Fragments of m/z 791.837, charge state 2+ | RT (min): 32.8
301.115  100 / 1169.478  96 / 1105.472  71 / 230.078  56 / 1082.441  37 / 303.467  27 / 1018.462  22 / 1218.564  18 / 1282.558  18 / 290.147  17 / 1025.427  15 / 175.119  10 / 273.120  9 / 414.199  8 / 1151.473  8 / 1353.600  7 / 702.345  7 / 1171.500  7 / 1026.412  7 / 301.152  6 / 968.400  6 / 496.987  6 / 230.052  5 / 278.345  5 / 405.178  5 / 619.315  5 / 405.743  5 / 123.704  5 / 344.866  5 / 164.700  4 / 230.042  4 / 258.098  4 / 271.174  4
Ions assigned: 175.119: y1, 290.147: y2, 405.178: y3, 968.400: y8, 1025.427: y9, 1082.441: y10, 1169.478: y11, 1282.558: y12, 1353.600: y13, 230.078: b2, 301.115: b3, 414.199: b4, 702.345: y6-64, 1105.472: y11-64, 1151.473: y11-18, 1218.564: y12-64, 273.120: a3
Rank 1: NDAISGGSDM(ox)TLDDR
P(correct): 99%
Mods: oxidation on M10
Share of listed intensity explained: 80%
Protein: Secretory 24CD, isoform C (Sec24CD, M9PC99)
Residues: 1014-1028
Organism: Drosophila melanogaster
Precursor neutral mass: 1581.659 Da

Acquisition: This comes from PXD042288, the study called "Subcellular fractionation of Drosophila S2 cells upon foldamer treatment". Species sampled: Drosophila melanogaster. Conditions of this sample: material: cultured cells; medium: Schneider's Drosophila medium; time: 48 h. Proteolysis was carried out with trypsin. Instrument: Q Exactive HF, HCD.